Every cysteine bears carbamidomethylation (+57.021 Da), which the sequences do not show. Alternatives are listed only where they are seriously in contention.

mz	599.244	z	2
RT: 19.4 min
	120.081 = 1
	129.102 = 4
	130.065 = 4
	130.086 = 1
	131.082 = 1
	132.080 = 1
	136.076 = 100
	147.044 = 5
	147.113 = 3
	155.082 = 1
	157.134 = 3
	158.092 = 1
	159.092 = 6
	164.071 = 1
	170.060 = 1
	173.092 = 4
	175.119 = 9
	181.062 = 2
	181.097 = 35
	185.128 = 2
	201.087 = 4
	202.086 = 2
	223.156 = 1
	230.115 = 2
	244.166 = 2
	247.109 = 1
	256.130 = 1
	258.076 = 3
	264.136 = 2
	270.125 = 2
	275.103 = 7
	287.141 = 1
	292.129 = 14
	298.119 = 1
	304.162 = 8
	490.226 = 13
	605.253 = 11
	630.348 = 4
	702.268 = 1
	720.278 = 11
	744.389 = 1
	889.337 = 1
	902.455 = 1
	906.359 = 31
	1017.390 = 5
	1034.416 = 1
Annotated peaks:
136.08	imm(Y)
906.36	y7
292.13	b2
490.23	y4
605.25	y5
720.28	y6
175.12	y1
304.16	y2
275.10	b2-NH3
159.09	imm(W)
1017.39	y8-NH3
264.14	a2
1034.42	y8
158.09	y1-NH3
889.34	y7-NH3
702.27	y6-H2O
Likeliest peptide: YQWDDGEER
Probability: 0.99
Also possible: none close
Monoisotopic mass: 1196.4734 Da
Matched intensity: 70%
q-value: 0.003
Protein: Joining chain of multimeric IgA and IgM (JCHAIN, E1BY93)
Species: Gallus gallus
Observed mass: 1196.473 Da
Peptide ends: one end was not made by the enzyme
Stretches of unproven order: G6-E7

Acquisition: Proteolytic enzyme: trypsin. How were the spectra acquired? On Q Exactive HF, using HCD.